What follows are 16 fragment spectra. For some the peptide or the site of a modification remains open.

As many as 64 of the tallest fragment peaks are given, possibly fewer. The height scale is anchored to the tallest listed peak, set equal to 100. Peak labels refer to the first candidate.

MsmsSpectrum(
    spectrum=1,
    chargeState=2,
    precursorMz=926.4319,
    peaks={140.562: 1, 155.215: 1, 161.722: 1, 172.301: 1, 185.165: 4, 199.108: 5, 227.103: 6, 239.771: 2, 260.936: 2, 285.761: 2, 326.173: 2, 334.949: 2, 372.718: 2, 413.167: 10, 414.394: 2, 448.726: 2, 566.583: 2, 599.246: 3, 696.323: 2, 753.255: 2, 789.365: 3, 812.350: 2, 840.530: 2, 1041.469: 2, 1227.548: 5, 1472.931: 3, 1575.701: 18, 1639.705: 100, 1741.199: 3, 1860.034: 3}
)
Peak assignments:
a2: 185.165
internal-PE-CO: 199.108
internal-PE: 227.103
internal-VPE: 326.173
internal-PEGE: 413.167
internal-PEGEW: 599.246
y8: 1041.469
y9: 1227.548
y13-CH4SO: 1575.701
y13: 1639.705
Suggested sequence: IVPEGEWDQFM(+15.99)ESLR, probability 60%
Precursor neutral mass: 1850.849 Da

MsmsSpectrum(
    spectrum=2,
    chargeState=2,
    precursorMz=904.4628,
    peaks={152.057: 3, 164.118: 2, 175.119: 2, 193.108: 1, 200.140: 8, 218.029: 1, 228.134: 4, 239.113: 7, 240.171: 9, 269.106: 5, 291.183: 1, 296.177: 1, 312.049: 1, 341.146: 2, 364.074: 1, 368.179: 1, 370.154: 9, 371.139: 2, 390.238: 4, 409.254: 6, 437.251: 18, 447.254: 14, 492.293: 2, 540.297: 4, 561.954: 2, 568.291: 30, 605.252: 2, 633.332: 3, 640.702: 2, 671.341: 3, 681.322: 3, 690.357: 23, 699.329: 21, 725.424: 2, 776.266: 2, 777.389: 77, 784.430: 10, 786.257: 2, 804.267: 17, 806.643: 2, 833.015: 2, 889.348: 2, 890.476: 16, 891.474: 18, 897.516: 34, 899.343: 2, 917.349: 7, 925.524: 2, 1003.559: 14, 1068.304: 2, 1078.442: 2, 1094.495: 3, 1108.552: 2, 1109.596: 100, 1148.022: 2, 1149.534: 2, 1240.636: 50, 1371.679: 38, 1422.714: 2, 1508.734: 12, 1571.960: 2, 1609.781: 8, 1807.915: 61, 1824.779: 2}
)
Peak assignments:
y1: 175.119
internal-TH: 239.113
internal-HM: 269.106
internal-THM: 370.154
a4: 409.254
b4: 437.251
a5: 540.297
b5: 568.291
a6: 671.341
b6-H2O: 681.322
b6: 699.329
y7: 784.430
y8: 897.516
y10: 1109.596
y11: 1240.636
y12: 1371.679
y13: 1508.734
y14: 1609.781
p: 1807.915
Suggested sequence: VVTHMMPDLPNVGLER, probability 99%
Elemental formula: C78H130N22O23S2; Mass error: -0.6 ppm; Matched intensity: 60%; Precursor neutral mass: 1806.911 Da

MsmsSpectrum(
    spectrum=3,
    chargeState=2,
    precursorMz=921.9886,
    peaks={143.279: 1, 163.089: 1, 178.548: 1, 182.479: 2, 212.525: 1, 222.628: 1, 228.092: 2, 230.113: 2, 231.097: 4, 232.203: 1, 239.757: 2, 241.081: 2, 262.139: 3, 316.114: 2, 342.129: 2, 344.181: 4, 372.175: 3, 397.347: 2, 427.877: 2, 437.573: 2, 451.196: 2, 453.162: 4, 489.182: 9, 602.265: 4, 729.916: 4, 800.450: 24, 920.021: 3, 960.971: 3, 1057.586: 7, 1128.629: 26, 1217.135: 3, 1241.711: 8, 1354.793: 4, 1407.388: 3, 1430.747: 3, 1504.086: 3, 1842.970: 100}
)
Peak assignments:
a2: 231.097
b2-H2O: 241.081
y2: 262.139
b3-H2O: 342.129
internal-TEI: 344.181
b4: 489.182
b5: 602.265
y7: 800.450
y9: 1057.586
y10: 1128.629
y11: 1241.711
y12: 1354.793
p: 1842.970
Suggested sequence: EETEIIAEKPVTQLDK, probability 90%
Elemental formula: C80H135N19O30; Mass error: +0.2 ppm; Matched intensity: 79%; Precursor neutral mass: 1841.963 Da

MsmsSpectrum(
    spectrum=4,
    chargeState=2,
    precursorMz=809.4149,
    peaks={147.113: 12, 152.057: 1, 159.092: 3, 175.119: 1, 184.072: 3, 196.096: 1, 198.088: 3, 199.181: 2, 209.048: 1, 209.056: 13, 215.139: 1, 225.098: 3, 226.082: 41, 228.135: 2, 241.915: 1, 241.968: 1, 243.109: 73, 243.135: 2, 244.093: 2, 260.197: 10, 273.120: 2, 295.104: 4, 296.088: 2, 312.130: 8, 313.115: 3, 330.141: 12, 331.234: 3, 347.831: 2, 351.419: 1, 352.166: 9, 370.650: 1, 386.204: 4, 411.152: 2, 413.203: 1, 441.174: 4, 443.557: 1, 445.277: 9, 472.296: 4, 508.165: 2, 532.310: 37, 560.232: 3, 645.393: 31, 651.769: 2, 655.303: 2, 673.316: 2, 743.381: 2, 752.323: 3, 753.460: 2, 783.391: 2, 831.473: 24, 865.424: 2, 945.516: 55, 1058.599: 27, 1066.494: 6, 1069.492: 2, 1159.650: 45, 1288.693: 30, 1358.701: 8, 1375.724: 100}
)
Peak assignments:
y1: 147.113
immonium W: 159.092
internal-TL: 215.139
b2-H2O: 225.098
b2-NH3: 226.082
internal-LN: 228.135
b2: 243.109
y2: 260.197
internal-SNA: 273.120
b3-H2O: 312.130
b3-NH3: 313.115
b3: 330.141
y3: 331.234
internal-LSNA: 386.204
b4-H2O: 441.174
y4: 445.277
y5: 532.310
b5: 560.232
y6: 645.393
b6-H2O: 655.303
b6: 673.316
y7: 831.473
y8: 945.516
y9: 1058.599
b9-NH3: 1069.492
y10: 1159.650
y11: 1288.693
y12-NH3: 1358.701
y12: 1375.724
Suggested sequence: NQSETLNWLSNAIK, probability 99%
Elemental formula: C70H112N20O24; Mass error: -0.4 ppm; Matched intensity: 87%; Precursor neutral mass: 1616.815 Da

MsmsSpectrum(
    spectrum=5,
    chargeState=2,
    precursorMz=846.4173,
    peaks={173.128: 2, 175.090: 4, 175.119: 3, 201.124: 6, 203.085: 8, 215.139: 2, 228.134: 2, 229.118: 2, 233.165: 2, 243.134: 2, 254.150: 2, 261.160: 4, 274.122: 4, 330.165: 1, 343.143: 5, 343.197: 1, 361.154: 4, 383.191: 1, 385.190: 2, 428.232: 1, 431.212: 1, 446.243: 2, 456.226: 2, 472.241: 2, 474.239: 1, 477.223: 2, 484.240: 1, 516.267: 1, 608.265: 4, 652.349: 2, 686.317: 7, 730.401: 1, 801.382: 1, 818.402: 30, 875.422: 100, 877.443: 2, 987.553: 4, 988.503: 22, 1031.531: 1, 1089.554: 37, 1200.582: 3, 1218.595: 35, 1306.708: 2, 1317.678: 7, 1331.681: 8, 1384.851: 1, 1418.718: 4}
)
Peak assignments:
internal-SL-CO: 173.128
a2: 175.090
y1: 175.119
internal-SL: 201.124
b2: 203.085
internal-TI: 215.139
internal-LE: 243.134
b3: 274.122
internal-SLE: 330.165
b4-H2O: 343.143
b4: 361.154
internal-SLET: 431.212
a5: 446.243
b5-H2O: 456.226
b5: 474.239
y4: 477.223
y5: 608.265
b7-H2O: 686.317
y7-NH3: 801.382
y7: 818.402
y8: 875.422
y9: 988.503
y10: 1089.554
y11-H2O: 1200.582
y11: 1218.595
y12: 1331.681
y13: 1418.718
Suggested sequence: AMASLETIGPLMNGMR, probability 99%
Elemental formula: C70H122N20O22S3; Mass error: -0.2 ppm; Matched intensity: 88%; Precursor neutral mass: 1690.820 Da

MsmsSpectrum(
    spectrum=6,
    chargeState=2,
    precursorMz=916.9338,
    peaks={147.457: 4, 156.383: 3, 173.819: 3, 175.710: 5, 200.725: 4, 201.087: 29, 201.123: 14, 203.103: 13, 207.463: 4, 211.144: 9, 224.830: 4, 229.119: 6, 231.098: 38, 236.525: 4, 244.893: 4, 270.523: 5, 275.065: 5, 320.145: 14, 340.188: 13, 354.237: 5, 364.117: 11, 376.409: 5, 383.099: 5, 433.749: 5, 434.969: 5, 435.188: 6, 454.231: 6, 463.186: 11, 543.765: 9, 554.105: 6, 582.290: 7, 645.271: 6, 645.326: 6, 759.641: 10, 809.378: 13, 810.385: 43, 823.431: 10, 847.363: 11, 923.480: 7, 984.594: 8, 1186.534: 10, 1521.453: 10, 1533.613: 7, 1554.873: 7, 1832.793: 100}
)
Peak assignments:
y2-H2O: 201.087
a2: 201.123
b2: 229.119
y3: 320.145
internal-PLE: 340.188
internal-SM(+15.99)E: 364.117
internal-PLEN: 454.231
internal-SM(+15.99)EV: 463.186
internal-PLENQ: 582.290
b7: 810.385
b8: 923.480
Suggested sequence: EVPLENQLQSM(+15.99)EVTEA, probability 90%
Elemental formula: C76H125N19O31S; Mass error: +1.1 ppm; Matched intensity: 31%; Precursor neutral mass: 1831.853 Da

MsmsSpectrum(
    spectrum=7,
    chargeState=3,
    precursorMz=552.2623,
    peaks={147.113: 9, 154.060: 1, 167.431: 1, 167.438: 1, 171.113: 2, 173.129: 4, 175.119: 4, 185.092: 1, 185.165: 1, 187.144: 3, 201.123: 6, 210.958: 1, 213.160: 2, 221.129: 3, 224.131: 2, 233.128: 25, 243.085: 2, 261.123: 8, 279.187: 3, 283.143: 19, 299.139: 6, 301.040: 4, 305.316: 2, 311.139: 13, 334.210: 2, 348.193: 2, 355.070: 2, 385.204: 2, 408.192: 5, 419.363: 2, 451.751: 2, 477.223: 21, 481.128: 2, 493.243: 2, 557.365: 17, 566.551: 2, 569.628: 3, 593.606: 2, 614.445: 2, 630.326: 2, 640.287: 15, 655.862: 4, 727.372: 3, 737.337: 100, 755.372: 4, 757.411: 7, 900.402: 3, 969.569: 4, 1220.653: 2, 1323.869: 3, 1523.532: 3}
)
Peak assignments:
internal-VT-CO: 173.129
y1: 175.119
internal-VT: 201.123
internal-PY-CO: 233.128
internal-PY: 261.123
a2: 283.143
b2: 311.139
internal-FVT: 348.193
internal-FPY: 408.192
y4: 477.223
b4-H2O: 493.243
y5: 640.287
y6: 737.337
b6: 755.372
y7: 900.402
Suggested sequence: YFVTFPYPYMNGR, probability 99%
Elemental formula: C81H107N17O19S; Mass error: +0.1 ppm; Matched intensity: 68%; Precursor neutral mass: 1653.765 Da

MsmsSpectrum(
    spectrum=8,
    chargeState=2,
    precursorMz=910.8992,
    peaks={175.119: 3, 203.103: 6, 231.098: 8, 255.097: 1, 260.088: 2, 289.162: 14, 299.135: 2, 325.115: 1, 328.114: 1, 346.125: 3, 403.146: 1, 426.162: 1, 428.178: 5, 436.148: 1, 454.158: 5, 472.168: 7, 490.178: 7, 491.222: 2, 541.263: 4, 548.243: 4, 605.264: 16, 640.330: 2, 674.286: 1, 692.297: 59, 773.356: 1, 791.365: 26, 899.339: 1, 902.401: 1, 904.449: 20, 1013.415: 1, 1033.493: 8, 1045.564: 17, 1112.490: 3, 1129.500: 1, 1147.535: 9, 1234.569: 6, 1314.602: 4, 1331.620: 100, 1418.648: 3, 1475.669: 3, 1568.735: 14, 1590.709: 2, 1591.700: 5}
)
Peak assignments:
y1: 175.119
a2: 203.103
b2: 231.098
internal-DGS: 260.088
y2: 289.162
internal-PSN: 299.135
b3-H2O: 328.114
b3: 346.125
b4: 403.146
internal-PSNE: 428.178
b5-H2O: 472.168
b5: 490.178
y4: 491.222
internal-PSNEL: 541.263
y5: 548.243
y6: 605.264
internal-PSNELV: 640.330
y7-H2O: 674.286
y7: 692.297
y8-H2O: 773.356
y8: 791.365
b9-H2O: 899.339
y9: 904.449
b10-NH3: 1013.415
y10: 1033.493
b11: 1129.500
y11: 1147.535
y12: 1234.569
y13-NH3: 1314.602
y13: 1331.620
y14: 1418.648
y15: 1475.669
y16: 1590.709
Suggested sequence: TEDGSPSNELVSGGSDNR, probability 99%
Elemental formula: C70H113N23O34; Mass error: +1.0 ppm; Matched intensity: 87%; Precursor neutral mass: 1819.784 Da

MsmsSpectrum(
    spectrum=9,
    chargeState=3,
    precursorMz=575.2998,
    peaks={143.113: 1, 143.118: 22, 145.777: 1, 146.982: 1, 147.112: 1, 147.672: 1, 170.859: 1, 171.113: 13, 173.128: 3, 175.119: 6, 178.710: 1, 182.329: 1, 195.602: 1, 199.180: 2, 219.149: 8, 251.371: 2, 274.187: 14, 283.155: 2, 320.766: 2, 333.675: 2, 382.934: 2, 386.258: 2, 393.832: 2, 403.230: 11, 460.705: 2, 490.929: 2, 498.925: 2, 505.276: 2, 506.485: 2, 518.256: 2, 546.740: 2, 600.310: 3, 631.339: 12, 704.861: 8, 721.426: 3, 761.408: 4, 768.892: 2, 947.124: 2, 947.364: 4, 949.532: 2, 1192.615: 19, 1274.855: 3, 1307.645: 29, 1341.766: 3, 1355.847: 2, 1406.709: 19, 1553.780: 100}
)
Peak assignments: none made
Suggested sequence: no reliable match
Precursor neutral mass: 1722.878 Da

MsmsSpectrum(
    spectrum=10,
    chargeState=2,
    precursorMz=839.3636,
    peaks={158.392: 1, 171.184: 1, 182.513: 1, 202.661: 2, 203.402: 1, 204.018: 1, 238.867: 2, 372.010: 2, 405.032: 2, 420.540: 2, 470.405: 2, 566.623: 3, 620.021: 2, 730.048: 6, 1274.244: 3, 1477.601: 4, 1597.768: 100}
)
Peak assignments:
y13: 1477.601
Suggested sequence: LSSGYQSRDGMSQDF, probability 60%
Precursor neutral mass: 1676.713 Da

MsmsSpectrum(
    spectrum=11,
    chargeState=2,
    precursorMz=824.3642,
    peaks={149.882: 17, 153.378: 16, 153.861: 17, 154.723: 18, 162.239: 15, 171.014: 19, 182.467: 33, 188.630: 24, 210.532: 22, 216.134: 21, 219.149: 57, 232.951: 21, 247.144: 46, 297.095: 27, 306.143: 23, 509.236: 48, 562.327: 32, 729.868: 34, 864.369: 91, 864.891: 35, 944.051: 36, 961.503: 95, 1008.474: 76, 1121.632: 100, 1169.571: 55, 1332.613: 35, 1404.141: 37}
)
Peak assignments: none made
Suggested sequence: no reliable match
Precursor neutral mass: 1646.714 Da

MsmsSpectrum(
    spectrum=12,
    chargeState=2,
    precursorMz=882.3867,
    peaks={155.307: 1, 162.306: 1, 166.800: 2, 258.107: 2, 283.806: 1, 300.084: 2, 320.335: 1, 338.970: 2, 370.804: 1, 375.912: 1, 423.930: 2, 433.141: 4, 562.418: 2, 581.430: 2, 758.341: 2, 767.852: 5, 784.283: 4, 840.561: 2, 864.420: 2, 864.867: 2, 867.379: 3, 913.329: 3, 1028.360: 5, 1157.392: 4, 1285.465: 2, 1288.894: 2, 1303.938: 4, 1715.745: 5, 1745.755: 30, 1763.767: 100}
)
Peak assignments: none made
Suggested sequence: unidentified
Precursor neutral mass: 1762.759 Da

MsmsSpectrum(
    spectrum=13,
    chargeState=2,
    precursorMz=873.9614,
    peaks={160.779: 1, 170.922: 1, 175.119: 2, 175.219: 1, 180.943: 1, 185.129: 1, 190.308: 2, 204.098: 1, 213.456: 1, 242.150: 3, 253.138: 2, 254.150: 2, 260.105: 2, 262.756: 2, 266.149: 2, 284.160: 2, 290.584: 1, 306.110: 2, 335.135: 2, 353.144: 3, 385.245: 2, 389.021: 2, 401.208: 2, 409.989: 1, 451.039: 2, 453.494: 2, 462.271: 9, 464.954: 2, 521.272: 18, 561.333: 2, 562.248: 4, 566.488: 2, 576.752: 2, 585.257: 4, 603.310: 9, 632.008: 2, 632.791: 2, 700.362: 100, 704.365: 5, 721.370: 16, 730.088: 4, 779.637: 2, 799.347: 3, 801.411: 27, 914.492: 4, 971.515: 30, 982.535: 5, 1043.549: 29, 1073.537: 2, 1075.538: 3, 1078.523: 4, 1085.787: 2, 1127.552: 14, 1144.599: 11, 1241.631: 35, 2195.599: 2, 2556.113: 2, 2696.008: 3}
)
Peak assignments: none made
Suggested sequence: not identified
Precursor neutral mass: 1745.908 Da

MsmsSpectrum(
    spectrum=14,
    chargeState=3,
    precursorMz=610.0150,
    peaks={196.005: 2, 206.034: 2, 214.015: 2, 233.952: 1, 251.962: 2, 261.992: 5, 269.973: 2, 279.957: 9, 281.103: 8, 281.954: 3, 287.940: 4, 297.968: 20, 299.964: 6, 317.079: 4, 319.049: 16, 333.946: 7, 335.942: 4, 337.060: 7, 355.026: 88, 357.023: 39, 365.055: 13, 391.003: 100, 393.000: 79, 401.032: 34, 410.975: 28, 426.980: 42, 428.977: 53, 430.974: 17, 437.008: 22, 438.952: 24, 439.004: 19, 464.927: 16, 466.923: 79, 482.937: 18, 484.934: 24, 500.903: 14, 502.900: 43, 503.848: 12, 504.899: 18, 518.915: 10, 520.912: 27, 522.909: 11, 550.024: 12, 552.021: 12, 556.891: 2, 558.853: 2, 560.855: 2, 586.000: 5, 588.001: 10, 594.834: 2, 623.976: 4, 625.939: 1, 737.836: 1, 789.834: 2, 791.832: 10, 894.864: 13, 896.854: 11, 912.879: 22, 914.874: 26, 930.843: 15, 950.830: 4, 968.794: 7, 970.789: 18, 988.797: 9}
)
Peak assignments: none made
Suggested sequence: no peptide assigned
Precursor neutral mass: 1827.023 Da

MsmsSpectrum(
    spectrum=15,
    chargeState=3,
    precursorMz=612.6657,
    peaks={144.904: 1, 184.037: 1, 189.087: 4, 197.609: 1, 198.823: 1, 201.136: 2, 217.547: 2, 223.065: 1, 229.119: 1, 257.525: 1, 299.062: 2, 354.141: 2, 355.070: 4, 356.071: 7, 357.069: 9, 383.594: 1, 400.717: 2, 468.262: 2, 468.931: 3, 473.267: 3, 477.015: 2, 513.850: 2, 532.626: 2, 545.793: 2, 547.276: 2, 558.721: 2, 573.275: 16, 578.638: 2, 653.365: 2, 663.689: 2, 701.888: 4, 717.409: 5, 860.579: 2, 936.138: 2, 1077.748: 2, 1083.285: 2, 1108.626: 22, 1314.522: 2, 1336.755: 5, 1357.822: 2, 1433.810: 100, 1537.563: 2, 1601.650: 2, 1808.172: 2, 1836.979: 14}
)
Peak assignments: none made
Suggested sequence: no reliable match
Precursor neutral mass: 1834.975 Da

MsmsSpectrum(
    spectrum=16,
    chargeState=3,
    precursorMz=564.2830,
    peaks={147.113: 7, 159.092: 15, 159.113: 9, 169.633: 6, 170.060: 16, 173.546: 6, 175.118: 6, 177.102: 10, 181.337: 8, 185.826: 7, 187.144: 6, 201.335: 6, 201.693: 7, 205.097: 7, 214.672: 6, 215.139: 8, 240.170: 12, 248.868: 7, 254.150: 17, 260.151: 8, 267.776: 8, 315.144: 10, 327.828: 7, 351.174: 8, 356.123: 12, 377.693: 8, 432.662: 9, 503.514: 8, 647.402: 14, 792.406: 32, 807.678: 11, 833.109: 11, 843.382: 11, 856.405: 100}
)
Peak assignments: none made
Suggested sequence: none found
Precursor neutral mass: 1689.827 Da

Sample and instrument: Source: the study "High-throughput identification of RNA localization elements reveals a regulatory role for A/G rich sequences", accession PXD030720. Species sampled: Mus musculus. Protease used: trypsin. Run on Q Exactive HF. Where isotope peaks gave a fragment's charge, it was converted to its singly charged m/z.